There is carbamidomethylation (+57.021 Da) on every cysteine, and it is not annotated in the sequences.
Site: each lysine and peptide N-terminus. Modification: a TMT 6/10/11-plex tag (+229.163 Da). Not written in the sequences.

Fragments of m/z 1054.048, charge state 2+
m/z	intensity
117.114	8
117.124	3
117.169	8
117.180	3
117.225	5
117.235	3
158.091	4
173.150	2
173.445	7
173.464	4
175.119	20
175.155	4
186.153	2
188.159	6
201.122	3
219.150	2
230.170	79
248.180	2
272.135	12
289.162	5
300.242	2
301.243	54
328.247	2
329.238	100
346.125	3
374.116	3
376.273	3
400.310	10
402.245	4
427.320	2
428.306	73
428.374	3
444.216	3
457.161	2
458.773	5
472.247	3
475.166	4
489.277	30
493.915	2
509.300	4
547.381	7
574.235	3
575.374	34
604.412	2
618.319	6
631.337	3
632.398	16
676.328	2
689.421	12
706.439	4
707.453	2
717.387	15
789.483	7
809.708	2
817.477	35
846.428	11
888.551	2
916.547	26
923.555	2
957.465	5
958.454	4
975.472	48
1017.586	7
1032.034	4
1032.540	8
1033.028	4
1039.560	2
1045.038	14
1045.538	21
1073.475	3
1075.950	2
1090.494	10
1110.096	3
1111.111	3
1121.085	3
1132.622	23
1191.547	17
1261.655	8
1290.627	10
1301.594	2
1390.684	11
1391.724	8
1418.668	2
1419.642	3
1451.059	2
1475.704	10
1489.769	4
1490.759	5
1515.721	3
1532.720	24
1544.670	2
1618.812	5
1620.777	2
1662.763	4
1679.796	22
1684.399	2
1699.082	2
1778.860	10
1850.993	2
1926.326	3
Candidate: VVFGGQVTDEEVESLNR
Confidence: almost certain
PTMs: only the fixed ones
Calculated monoisotopic mass: 2106.0796 Da
Bond coverage: 16 of 16
Precursor neutral mass: 2106.081 Da
Order not shown by the fragments: none
What each peak is: {"158.091": "y1-NH3", "175.119": "y1", "201.122": "VT internal", "230.170": "tag ion", "272.135": "y2-NH3", "289.162": "y2", "301.243": "a1", "329.238": "b1", "346.125": "TDE internal", "374.116": "DEE internal", "400.310": "a2", "402.245": "y3", "428.306": "b2", "472.247": "y4-NH3", "475.166": "TDEE internal", "489.277": "y4", "547.381": "a3", "575.374": "b3", "618.319": "y5", "632.398": "b4", "689.421": "b5", "717.387": "y6", "789.483": "a6", "817.477": "b6", "846.428": "y7", "888.551": "a7", "916.547": "b7", "957.465": "y8-H2O", "958.454": "y8-NH3", "975.472": "y8", "1017.586": "b8", "1045.038": "prec-H2O(2+)", "1045.538": "prec-NH3(2+)", "1073.475": "y9-NH3", "1090.494": "y9", "1132.622": "b9", "1191.547": "y10", "1261.655": "b10", "1290.627": "y11", "1390.684": "b11", "1418.668": "y12", "1475.704": "y13", "1489.769": "b12", "1532.720": "y14", "1618.812": "b13", "1662.763": "y15-NH3", "1679.796": "y15", "1778.860": "y16"}

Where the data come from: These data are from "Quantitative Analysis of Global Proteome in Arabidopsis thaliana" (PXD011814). Biological source: Arabidopsis thaliana. Recorded for this sample: material: seedling. The proteins were cleaved with trypsin. Fragment spectra were generated by HCD and measured on Q Exactive.